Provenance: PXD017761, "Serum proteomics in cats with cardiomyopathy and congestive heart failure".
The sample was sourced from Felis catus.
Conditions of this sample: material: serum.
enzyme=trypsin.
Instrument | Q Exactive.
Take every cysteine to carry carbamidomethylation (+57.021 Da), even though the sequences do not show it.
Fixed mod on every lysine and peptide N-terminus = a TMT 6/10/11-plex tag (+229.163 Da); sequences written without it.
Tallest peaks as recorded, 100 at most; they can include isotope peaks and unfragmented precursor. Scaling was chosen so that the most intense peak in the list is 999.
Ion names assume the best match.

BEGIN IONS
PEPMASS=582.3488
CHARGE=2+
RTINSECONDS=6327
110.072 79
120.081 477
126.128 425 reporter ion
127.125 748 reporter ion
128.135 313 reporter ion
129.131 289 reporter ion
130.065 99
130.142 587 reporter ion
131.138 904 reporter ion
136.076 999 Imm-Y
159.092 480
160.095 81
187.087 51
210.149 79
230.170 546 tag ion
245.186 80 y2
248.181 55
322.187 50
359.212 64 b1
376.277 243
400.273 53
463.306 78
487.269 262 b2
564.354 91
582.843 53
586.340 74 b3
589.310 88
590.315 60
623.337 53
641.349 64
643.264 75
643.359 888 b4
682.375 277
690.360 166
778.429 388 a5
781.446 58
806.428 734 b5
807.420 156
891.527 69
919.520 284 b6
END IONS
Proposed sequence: EQVGYLLL (98%)
Molecular formula: C52[13C]4H91N10[15N]O15
Precursor mass error: +2.6 ppm
Bond coverage: 6 of 7
Termini: one end was not made by the enzyme
Stretches of unproven order: none